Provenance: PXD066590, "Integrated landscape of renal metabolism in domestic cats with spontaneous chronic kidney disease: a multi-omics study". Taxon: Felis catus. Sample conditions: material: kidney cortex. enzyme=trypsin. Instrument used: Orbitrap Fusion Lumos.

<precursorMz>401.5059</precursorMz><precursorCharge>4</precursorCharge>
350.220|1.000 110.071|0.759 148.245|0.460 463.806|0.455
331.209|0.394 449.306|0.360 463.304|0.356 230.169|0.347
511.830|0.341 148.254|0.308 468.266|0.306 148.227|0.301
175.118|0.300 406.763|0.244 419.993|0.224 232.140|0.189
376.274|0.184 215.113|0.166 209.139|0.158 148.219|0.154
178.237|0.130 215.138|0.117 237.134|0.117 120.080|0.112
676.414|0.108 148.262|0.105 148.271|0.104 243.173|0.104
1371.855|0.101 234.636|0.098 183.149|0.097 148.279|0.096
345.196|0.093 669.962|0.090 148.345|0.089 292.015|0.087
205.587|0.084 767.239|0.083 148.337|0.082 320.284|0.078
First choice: (tmt)-VRVDLLPLHVGR [99%]
Formula: C70[13C]4H128N21[15N]O17
Error: +0.8 ppm
Neutral mass: 1601.994 Da
Fragment matches: [(175.12, "y1"), (232.14, "y2"), (331.21, "y3"), (468.27, "y4"), (234.64, "y4++"), (243.17, "b2++"), (350.22, "b4++"), (406.76, "b5++"), (463.30, "b6++"), (511.83, "b7++"), (1371.86, "b10"), (215.11, "y2-NH3"), (209.14, "internal HV-CO"), (237.13, "internal HV"), (110.07, "immonium H"), (230.17, "cleaved tag")]